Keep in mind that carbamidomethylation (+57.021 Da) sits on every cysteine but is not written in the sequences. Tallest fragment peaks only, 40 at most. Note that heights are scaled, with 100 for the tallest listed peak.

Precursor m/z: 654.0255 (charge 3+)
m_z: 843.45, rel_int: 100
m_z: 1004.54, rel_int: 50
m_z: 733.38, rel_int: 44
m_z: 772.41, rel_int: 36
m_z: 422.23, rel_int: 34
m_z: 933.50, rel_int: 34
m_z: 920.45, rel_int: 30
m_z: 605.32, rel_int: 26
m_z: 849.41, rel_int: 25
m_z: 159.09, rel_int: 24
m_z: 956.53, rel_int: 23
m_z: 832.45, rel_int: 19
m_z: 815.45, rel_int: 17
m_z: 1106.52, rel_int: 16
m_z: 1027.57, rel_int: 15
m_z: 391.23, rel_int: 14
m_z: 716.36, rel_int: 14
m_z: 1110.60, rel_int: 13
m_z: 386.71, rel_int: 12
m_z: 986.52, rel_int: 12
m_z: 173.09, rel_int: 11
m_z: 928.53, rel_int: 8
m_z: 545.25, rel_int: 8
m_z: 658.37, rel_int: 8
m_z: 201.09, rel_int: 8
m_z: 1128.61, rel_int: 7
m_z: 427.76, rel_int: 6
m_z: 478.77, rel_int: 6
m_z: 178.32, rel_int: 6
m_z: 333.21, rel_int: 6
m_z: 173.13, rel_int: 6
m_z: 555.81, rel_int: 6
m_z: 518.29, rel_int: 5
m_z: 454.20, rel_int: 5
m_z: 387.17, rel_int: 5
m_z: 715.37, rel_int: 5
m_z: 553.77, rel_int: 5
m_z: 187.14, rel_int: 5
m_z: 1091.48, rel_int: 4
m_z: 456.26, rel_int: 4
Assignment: RPIYAGNAIATVQSNASVK, 99%
PTMs: none | Theoretical neutral mass: 1959.0538 Da | Error: +0.5 ppm | Share of listed intensity explained: 75% | Bonds covered: 10 of 18 | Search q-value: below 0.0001
Peak identities:
ion	m/z
y3 +SVK	333.21
y5 +NA	518.29
y6 +S	605.32
y7 +Q	733.38
y8 +V	832.45
y9 +T	933.50
y10 +A	1004.54
b6	658.37
b7 +N	772.41
b7²⁺	386.71
b8 +A	843.45
b8²⁺	422.23
b9 +I	956.53
b9²⁺	478.77
b10 +A	1027.57
b11 +T	1128.61
y7-H2O	715.37
y7-NH3	716.36
y10-H2O	986.52
b11-H2O	1110.60
b11-H2O²⁺	555.81
a8	815.45
a9	928.53
AT internal	173.09
Probable co-eluting peptide: AEWADQNTPFK, 2+, precursor 653.81. Ions: b2 201.09, b3 387.17, y3 391.23, y7 849.41, y8 920.45, y9 1106.52

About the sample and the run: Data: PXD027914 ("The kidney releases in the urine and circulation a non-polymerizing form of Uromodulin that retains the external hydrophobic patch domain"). The sample: organism: Homo sapiens; method: Orbitrap Fusion Lumos, trypsin digest, EThcD. Enzyme: trypsin. Acquired with HCD fragmentation.